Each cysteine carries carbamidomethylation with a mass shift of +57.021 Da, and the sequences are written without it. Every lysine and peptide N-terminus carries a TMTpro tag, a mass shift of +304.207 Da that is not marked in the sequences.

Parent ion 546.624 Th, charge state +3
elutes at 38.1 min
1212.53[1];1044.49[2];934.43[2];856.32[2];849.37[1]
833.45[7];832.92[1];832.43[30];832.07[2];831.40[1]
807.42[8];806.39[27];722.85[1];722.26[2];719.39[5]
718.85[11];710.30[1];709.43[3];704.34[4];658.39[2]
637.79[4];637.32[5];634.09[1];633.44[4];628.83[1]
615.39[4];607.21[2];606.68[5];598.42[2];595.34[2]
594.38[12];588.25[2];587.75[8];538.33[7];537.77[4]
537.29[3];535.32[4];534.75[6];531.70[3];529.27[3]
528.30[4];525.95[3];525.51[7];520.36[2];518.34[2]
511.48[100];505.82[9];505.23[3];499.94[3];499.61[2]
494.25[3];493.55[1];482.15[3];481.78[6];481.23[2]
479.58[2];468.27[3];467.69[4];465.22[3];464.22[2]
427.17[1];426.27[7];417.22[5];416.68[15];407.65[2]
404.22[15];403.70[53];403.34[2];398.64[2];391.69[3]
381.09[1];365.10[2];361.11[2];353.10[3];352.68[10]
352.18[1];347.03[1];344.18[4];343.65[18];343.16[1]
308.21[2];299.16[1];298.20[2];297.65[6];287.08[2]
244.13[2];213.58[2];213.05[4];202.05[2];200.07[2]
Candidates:
1) GPSSAQPDPAPPGR - 90%
Modified residues: only the fixed ones; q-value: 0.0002; Protein match: DUF3367 domain-containing protein (KY5_2492, A0A291Q6U7); Protein positions: 1429-1442; Order not fixed by the main ion series: G1-S4, P9-A10, P11-R14
Peaks accounted for:
426.27 → y4
594.38 → y6 +PA
297.65 → y6(2+)
709.43 → y7 +D
806.39 → y8 +P
403.70 → y8(2+)
934.43 → y9 +Q
467.69 → y9(2+)
633.44 → b4
704.34 → b5 +A
352.68 → b5(2+)
832.43 → b6 +Q
416.68 → b6(2+)
1044.49 → b8 +PD
528.30 → b3-H2O
615.39 → b4-H2O
518.34 → a3
427.17 → y4 iso1
595.34 → y6 iso1
710.30 → y7 iso1
807.42 → y8 iso1

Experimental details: Organism(s): Streptomyces formicae. Sample conditions: material: whole-cell biomass; medium: SFM agar; time: 5 days growth. Cleaved with trypsin. Recorded with CID fragmentation (instrument: Orbitrap Eclipse). The fragment scans are low resolution (about ±0.5 m/z).